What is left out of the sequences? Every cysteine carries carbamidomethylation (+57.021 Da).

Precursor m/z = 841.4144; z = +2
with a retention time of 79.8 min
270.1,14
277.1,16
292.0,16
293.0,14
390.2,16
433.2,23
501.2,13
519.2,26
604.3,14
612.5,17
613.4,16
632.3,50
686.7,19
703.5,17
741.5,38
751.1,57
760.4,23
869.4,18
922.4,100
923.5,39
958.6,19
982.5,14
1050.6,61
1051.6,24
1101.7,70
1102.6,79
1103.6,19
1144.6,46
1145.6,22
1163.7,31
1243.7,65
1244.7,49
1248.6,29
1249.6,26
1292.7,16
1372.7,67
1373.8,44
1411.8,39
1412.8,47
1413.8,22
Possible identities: {"FELELKPTGEVEQY": "90%"}
Molecular formula: C77H116N16O26; Monoisotopic mass: 1680.8247 Da; Matched intensity: 59%; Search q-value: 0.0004; Residues whose order the peaks leave open: F1-E2, P7-T8, G9-E10
Fragment assignments:
- b(2), 277.1
- b(3), 390.2
- b(4)-H2O, 501.2
- b(4), 519.2
- a(5), 604.3
- b(5), 632.3
- y(12)^2, 703.5
- b(13)^2, 751.1
- b(6), 760.4
- y(8), 922.4
- y(8)+i, 923.5
- b(8), 958.6
- y(9), 1050.6
- y(9)+i, 1051.6
- b(10), 1144.6
- y(10), 1163.7
- b(11), 1243.7
- b(11)+i, 1244.7
- y(11), 1292.7
- b(12), 1372.7
- b(12)+i, 1373.8

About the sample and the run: Proteins were subjected to digestion with trypsin. Mass spectrometer: LTQ Orbitrap Velos. Fragmentation method: CID. MS2 resolution: low (0.5 m/z tolerance).